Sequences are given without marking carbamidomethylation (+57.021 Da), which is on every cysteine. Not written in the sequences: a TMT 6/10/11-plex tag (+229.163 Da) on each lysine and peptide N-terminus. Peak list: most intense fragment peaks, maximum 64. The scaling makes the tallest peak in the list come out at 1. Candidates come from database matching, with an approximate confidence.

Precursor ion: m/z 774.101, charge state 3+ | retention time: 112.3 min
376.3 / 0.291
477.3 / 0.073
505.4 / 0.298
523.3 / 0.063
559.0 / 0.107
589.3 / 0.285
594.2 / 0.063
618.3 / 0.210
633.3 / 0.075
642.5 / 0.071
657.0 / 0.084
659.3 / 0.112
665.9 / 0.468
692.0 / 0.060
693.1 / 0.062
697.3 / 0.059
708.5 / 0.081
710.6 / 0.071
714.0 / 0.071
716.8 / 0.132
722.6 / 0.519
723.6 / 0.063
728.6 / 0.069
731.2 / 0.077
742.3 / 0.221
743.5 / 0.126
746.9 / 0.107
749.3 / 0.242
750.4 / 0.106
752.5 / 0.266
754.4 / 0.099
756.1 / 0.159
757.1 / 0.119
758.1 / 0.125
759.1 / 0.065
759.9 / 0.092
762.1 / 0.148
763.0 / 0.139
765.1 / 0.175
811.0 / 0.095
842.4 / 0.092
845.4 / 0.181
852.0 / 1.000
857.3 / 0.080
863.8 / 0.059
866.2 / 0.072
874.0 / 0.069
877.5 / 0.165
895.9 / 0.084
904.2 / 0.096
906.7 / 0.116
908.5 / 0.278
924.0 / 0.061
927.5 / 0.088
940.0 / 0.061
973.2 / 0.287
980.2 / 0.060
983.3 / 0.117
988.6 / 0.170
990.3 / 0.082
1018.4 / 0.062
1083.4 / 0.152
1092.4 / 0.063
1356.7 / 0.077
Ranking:
- M(ox)IVPLQGAQM(ox)LQMLEK, 99%
Explained intensity: 51%; Cleavages seen: 9 of 15; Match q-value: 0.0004; Species: Mus musculus; Neutral mass: 2319.281 Da
Identified fragments: 852.0 = b13^2+ | 722.6 = b11^2+ | 665.9 = b10^2+ | 505.4 = y2 | 376.3 = y1 | 973.2 = b15^2+ | 589.3 = b3 | 908.5 = b14^2+ | 752.5 = y11-H2O^2+ | 749.3 = y4 | 618.3 = y3 | 877.5 = y5 | 750.4 = y4 isotope | 927.5 = b6 | 657.0 = b10-H2O^2+ | 633.3 = y8^2+ | 697.3 = y10^2+

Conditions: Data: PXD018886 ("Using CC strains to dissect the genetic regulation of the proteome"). The sample was obtained from Mus musculus. Liver proteomes from male and female mice of 58 Collaborative Cross inbred strains were profiled to study genetic and sex regulation of protein abundance and map protein QTLs. Samples were multiplexed in twelve TMT11plex sets with a pooled reference channel, each fractionated before LC-MS/MS. Experimental condition: material: liver; strain: Collaborative Cross inbred strains (mixed); mixed: 10 Collaborative Cross mice of both sexes plus pooled reference channel. Proteins were subjected to digestion with trypsin. The instrument in this experiment was Orbitrap Fusion Lumos; ions were fragmented by CID. Fragment m/z values are accurate only to about 0.5.